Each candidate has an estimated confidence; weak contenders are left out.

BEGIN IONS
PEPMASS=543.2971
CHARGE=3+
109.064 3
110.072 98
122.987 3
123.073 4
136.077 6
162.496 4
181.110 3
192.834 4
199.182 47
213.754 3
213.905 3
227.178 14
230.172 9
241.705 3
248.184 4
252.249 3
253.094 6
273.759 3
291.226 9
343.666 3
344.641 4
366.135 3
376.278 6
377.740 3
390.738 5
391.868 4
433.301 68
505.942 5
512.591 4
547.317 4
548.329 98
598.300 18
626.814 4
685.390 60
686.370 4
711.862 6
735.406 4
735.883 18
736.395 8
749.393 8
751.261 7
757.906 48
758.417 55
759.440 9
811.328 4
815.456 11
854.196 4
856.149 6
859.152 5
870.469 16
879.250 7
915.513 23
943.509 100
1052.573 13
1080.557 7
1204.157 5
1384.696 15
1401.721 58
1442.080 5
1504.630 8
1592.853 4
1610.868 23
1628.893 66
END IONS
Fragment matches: 376.278 y1 | 433.301 y2 | 548.329 y3 | 685.390 y4 | 870.469 y6 | 1401.721 y10 | 757.906 y11^2 | 227.178 b2 | 815.456 b7 | 943.509 b8 | 1080.557 b9 | 598.300 b10^2 | 626.814 b11^2 | 1384.696 y10-NH3 | 749.393 y11-NH3^2 | 199.182 a2 | 915.513 a8 | 1052.573 a9 | 253.094 int(HD) | 110.072 immonium H | 136.077 immonium Y | 230.172 cleaved tag
Possible sequences: {"ILYRPDGQHDGK(tmt)": "firm, 99%"}
Modifications: a TMT 6/10/11-plex tag on K12
Precursor error: +0.8 ppm
Intensity explained: 69%
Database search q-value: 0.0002
Measured neutral mass: 1626.869 Da

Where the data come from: The sample originates from Mus musculus. Digestion: trypsin. Data were collected on LTQ Orbitrap Velos. Peaks come from MaxQuant's processed lists, in which most multiply charged fragments are given as 1+.